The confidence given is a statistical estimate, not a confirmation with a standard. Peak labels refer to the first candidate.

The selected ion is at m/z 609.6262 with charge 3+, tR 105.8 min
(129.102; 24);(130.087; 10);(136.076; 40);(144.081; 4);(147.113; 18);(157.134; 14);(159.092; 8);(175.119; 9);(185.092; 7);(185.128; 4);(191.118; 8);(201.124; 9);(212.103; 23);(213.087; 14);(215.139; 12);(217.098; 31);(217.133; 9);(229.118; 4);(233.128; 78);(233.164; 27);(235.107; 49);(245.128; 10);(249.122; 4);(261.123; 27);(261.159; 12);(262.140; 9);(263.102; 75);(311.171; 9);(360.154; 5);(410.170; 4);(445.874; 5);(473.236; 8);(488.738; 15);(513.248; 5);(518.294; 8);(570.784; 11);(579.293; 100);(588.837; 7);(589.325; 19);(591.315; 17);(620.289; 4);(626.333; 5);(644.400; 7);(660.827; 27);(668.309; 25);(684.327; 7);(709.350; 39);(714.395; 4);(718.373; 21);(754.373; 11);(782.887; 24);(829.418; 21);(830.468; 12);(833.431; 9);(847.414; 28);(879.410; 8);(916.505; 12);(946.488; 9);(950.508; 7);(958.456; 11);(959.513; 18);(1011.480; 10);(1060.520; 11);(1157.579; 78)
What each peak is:
129.10 y1-H2O+
130.09 y1-NH3+
136.08 Imm-Y
147.11 y1+
201.12 int VE-CO
212.10 int PN
217.13 int FP-CO
229.12 int VE
233.13 int PY-CO
235.11 a2+
245.13 int FP
261.12 int PY
262.14 y2+
263.10 b2+
311.17 int PNV
360.15 int DFP
410.17 b3+
473.24 y12+++
518.29 y4+
570.78 y10-NH3++
579.29 y10++
589.33 y5+
660.83 y11++
709.35 y12++
718.37 y6+
782.89 y13++
847.41 y7+
946.49 y8+
1060.52 y9+
1157.58 y10+
Suggested sequence: FDFPYPNVEEAQKDK [high]
Formula: C84H119N19O27; Precursor error: +2.5 ppm; Intensity explained: 68%; Backbone bonds with an ion: 12 of 14; Order taken from the database: F1-D2, Q12-K13

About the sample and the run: This sample is of Homo sapiens origin. Conditions of this sample: strain: LoVo. Enzyme used for proteolysis: trypsin. Precursor fragmentation: HCD.